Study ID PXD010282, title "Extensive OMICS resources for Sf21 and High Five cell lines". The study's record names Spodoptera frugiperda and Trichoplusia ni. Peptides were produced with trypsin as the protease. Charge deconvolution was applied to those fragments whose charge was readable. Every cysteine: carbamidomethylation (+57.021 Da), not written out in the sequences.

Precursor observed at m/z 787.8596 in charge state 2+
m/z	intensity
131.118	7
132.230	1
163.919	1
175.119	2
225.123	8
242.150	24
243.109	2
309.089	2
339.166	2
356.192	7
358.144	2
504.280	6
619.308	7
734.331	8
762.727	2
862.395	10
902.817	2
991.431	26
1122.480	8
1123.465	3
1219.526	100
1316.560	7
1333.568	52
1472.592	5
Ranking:
- LQNPMEQDDEVTR (confidence 99%)
PTMs: none; Elemental formula: C63H103N19O26S; Theoretical neutral mass: 1573.7042 Da; Precursor mass error: +0.3 ppm; Matched intensity: 89%; Bonds covered: 9 of 12; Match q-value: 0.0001; Source protein: Condensin complex subunit 3 (LOC113502750, A0A7E5WHQ5); Measured neutral mass: 1573.705 Da; Order taken from the database: L1-Q2, E10-T12
Peaks accounted for:
* 175.12 = y1
* 225.12 = b2-NH3
* 242.15 = b2
* 243.11 = internal QN
* 339.17 = b3-NH3
* 356.19 = b3
* 358.14 = internal PME
* 504.28 = y4
* 619.31 = y5
* 734.33 = y6
* 862.40 = y7
* 991.43 = y8
* 1122.48 = y9
* 1219.53 = y10
* 1333.57 = y11